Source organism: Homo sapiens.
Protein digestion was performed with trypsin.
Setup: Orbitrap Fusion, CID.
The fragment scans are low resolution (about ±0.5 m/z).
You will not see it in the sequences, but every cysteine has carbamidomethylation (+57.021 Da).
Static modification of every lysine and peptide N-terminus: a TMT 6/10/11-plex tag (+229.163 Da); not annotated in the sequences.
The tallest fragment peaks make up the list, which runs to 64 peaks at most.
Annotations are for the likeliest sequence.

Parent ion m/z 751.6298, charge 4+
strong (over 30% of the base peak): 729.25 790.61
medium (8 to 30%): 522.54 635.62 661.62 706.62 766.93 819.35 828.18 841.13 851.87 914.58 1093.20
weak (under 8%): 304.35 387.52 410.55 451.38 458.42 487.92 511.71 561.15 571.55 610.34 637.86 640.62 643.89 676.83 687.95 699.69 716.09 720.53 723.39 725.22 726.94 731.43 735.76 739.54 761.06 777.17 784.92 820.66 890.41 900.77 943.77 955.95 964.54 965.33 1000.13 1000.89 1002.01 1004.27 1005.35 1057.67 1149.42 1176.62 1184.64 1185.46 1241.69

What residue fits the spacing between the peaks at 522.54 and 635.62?
Peak-to-peak difference 113.08; matches leucine or isoleucine (L/I), residue mass 113.08.

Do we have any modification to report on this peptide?
Yes (oxidation on M3 and oxidation on M20).

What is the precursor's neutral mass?
Neutral mass = 4 × (m/z − 1.00728) = 3002.490 Da.

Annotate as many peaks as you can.
451.38	y3
522.54	y4
635.62	y5
706.62	y6
819.35	y7
640.62	b7^2
720.53	b8^2
777.17	b9^2
841.13	b10^2
914.58	b11^2
965.33	b12^2
1000.89	b13^2
1093.20	b15^2
1185.46	b17^2

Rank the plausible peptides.
EGM(ox)TKEECLQFTANALALAM(ox)ER (0.99)

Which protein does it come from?
Proteasome subunit beta type-6 (PSMB6, P28072), residues 179 to 200.

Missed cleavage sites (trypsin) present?
missed=1; after K5.